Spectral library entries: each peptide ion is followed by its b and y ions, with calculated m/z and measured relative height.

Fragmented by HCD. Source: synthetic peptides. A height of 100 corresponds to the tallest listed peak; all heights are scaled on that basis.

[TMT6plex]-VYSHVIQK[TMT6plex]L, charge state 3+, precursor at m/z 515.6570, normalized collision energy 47
329.239	47	b1
358.700	16	b4^2
408.234	1	b5^2
489.360	22	y2
492.302	59	b2
579.334	100	b3
617.418	20	y3
716.393	12	b4
730.502	11	y4
815.461	1	b5
829.571	1	y5

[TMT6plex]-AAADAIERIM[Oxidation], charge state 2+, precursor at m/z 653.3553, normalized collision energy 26
166.053	10	y1
279.137	9	y2
301.207	24	b1
372.244	16	b2
435.238	15	y3
443.282	8	b3
514.290	50	b8^2
558.308	100	b4
564.281	4	y4
570.832	50	b9^2
629.346	19	b5
677.365	4	y5
742.430	20	b6
748.402	57	y6
863.429	7	y7
871.472	20	b7
934.466	7	y8
1005.503	16	y9

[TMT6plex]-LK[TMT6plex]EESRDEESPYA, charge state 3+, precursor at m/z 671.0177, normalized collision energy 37
253.118	46	y2
343.254	22	b1
350.171	53	y3
350.760	18	b2^2
415.281	27	b3^2
479.802	30	b4^2
523.318	23	b5^2
658.882	39	b7^2
723.404	41	b8^2
787.925	100	b9^2
831.441	78	b10^2

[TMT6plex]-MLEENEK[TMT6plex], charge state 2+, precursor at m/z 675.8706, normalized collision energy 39
361.211	100	b1
376.276	63	y1
474.295	40	b2
505.318	23	y2
603.337	45	b3
619.361	32	y3
732.380	27	b4
748.404	27	y4
846.423	17	b5
877.446	24	y5
975.465	15	b6
990.531	27	y6

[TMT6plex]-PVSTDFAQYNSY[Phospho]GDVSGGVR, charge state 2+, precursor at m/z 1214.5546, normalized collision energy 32
175.119	35	y1
274.187	5	y2
327.223	6	b1
331.209	5	y3
388.230	13	y4
426.291	44	b2
475.262	17	y5
513.323	22	b3
574.331	78	y6
614.371	12	b4
689.358	6	y7
729.398	100	b5
746.379	6	y8
876.466	23	b6
947.504	26	b7
1075.562	28	b8
1190.484	13	y11
1238.625	9	b9
1352.668	7	b10
1353.547	14	y12
1552.643	9	y14
1699.711	22	y15

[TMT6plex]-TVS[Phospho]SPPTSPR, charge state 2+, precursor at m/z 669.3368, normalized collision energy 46
175.119	72	y1
272.172	57	y2
279.156	5	y5^2
331.218	100	b1
359.204	21	y3
430.286	38	b2
557.304	14	y5
654.357	49	y6
741.389	13	y7

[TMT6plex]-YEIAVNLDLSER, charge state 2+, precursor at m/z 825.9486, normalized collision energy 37
175.119	42	y1
304.162	3	y2
391.194	5	y3
393.234	24	b1
504.278	100	y4
522.276	66	b2
619.305	8	y5
635.360	37	b3
706.397	66	b4
732.389	6	y6
805.466	44	b5
846.432	16	y7
919.509	34	b6
945.500	16	y8
1016.537	34	y9
1032.593	10	b7
1129.621	32	y10
1147.620	55	b8
1258.664	35	y11
1260.704	6	b9
1347.736	3	b10
1476.778	11	b11

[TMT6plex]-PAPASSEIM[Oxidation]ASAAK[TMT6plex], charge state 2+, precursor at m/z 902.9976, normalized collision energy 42
327.223	10	b1
376.276	45	y1
398.260	100	b2
447.313	33	y2
495.313	5	b3
518.350	27	y3
566.350	15	b4
605.382	20	y4
653.382	12	b5
676.419	18	y5
740.414	13	b6
823.455	2	y6
869.457	29	b7
982.541	10	b8
1065.581	5	y8

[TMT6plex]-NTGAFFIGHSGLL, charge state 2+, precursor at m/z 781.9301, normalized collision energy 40
132.102	1	y1
245.186	2	y2
344.213	16	b1
445.261	9	b2
502.282	16	b3
526.298	4	y5
573.319	61	b4
583.320	2	y6
587.814	6	b9^2
631.330	8	b10^2
659.841	5	b11^2
716.383	1	b12^2
720.388	100	b5
867.456	81	b6
980.540	26	b7
1037.562	43	b8

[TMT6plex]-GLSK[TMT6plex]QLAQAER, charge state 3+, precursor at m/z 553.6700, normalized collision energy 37
175.119	100	y1
287.192	9	b1
304.162	4	y2
375.199	6	y3
400.276	9	b2
422.786	17	b4^2
486.816	46	b5^2
503.257	6	y4
543.358	42	b6^2
574.294	13	y5
578.876	51	b7^2
586.851	5	y8^2
630.367	12	y9^2
642.906	51	b8^2
678.424	28	b9^2
686.909	6	y10^2
687.378	11	y6
742.945	47	b10^2
815.437	7	y7

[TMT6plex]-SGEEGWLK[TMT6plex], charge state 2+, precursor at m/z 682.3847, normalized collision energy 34
317.202	31	b1
374.224	10	b2
376.276	100	y1
489.360	47	y2
503.266	42	b3
632.309	55	b4
675.439	18	y3
689.330	38	b5
732.461	49	y4
861.503	22	y5
875.410	44	b6
988.494	29	b7
990.546	6	y6
1047.567	16	y7

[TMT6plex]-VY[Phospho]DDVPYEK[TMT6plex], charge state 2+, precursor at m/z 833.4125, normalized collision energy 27
329.239	27	b1
376.276	48	y1
505.318	16	y2
572.268	7	b2
687.295	55	b3
765.434	100	y4
802.322	94	b4
864.503	81	y5
901.391	77	b5
979.530	38	y6
1161.507	7	b7
1290.549	16	b8
1337.586	11	y8